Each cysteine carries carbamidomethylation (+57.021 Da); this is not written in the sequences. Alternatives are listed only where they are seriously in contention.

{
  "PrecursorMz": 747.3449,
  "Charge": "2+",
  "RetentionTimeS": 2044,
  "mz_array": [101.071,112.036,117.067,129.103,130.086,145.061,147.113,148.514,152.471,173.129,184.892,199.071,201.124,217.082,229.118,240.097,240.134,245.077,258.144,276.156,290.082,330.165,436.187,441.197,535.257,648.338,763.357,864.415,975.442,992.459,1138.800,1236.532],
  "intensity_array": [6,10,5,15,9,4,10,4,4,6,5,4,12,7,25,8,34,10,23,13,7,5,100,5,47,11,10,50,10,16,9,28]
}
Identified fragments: 101.071 = imm. Q, 117.067 = a2, 129.103 = y1-H2O, 130.086 = y1-NH3, 145.061 = b2, 147.113 = y1, 173.129 = int(SL-CO), 199.071 = int(TD-H2O), 201.124 = int(SL), 217.082 = int(TD), 229.118 = int(LD), 240.134 = b3-H2O, 245.077 = int(DE), 258.144 = b3, 276.156 = y2, 290.082 = int(CE), 330.165 = int(TDI), 436.187 = y3, 535.257 = y4, 648.338 = y5, 763.357 = y6, 864.415 = y7, 975.442 = y8-NH3, 992.459 = y8, 1236.532 = y10
Best match: GSLDEQTDIVCEK
Posterior probability: 99%
Also possible: n/a
Molecular formula: C60H100N16O26S
Mass error: +2.5 ppm
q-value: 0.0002
Protein: DNA topoisomerase 1 (topA, S6A1D6)
Stretches of unproven order: G1-S2, D4-E5

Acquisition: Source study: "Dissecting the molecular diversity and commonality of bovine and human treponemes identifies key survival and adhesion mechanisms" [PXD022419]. Experimental condition: organism: Treponema pedis; material: cell pellet. The proteins had been digested by trypsin. Acquisition was done on Q Exactive.